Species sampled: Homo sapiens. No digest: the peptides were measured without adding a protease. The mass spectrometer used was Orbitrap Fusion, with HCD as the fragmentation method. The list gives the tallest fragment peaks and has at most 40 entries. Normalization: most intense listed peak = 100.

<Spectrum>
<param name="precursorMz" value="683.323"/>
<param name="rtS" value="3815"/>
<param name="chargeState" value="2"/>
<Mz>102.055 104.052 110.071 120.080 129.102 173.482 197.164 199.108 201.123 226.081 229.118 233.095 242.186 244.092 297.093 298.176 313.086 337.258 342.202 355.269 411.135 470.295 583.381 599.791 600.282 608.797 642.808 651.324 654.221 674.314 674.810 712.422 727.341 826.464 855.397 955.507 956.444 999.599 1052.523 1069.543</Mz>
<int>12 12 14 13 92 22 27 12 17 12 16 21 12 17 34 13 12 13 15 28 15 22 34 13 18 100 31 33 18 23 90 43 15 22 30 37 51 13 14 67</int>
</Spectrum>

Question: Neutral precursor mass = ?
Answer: With 1.00728 as the proton mass, (m/z − 1.00728) × 2 = 1364.631 Da.

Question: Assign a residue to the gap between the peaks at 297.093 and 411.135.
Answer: A gap of 114.042 fits asparagine (N), residue mass 114.043.

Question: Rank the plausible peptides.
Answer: KLLDLENENM(ox)M
Certainty: near certain

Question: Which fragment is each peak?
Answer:
102.055: immonium E
104.052: immonium M
201.123: internal LD-CO
226.081: internal EN-H2O
229.118: internal LD
233.095: y2-CH4SO+
242.186: b2+
244.092: internal EN
297.093: y2+
337.258: b3-H2O+
342.202: internal LLD
355.269: b3+
411.135: y3+
470.295: b4+
583.381: b5+
599.791: b10-H2O++
600.282: b10-NH3++
608.797: b10++
651.324: precursor-CH4SO++
654.221: y5+
674.314: precursor-H2O++
674.810: precursor-NH3++
712.422: b6+
826.464: b7+
955.507: b8+
1052.523: b9-NH3+
1069.543: b9+